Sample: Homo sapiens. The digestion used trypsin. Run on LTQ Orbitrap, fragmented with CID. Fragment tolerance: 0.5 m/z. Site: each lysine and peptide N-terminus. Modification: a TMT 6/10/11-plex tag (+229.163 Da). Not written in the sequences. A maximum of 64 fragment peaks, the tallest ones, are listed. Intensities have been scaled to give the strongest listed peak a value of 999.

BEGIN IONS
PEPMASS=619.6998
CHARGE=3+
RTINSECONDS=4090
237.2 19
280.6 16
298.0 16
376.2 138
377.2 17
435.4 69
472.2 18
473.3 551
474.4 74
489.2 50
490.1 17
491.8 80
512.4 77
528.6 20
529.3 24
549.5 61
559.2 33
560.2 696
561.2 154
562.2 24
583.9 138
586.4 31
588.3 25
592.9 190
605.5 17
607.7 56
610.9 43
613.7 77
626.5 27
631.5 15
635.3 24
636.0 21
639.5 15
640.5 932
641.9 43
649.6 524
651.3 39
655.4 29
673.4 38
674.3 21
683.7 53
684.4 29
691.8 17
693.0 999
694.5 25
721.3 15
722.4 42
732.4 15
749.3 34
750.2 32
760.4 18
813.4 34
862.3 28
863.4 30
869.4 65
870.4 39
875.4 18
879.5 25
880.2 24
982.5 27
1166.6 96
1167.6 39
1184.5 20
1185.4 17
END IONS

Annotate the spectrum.
| m/z | ion |
|---|---|
| 376.2 | y1+ |
| 473.3 | y2+ |
| 560.2 | y3+ |
| 512.4 | b3+ |
| 722.4 | b5+ |
| 869.4 | b6+ |
| 982.5 | b7+ |
| 491.8 | b7++ |
| 1184.5 | b9+ |
| 592.9 | b9++ |
| 649.6 | b10++ |
| 693.0 | b11++ |
| 655.4 | y4-H2O+ |
| 1166.6 | b9-H2O+ |
| 583.9 | b9-H2O++ |
| 640.5 | b10-H2O++ |
| 377.2 | y1+ M+1 |
| 474.4 | y2+ M+1 |
| 561.2 | y3+ M+1 |
| 870.4 | b6+ M+1 |
| 1185.4 | b9+ M+1 |

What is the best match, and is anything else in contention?
PGQPLFLDSISPK
Conf.: 0.99

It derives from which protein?
Zinc finger protein 800 (ZNF800, Q2TB10), residues 326 to 338.

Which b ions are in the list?
b3, b5, b6, b7, b9, b10 and b11.

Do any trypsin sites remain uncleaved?
Zero.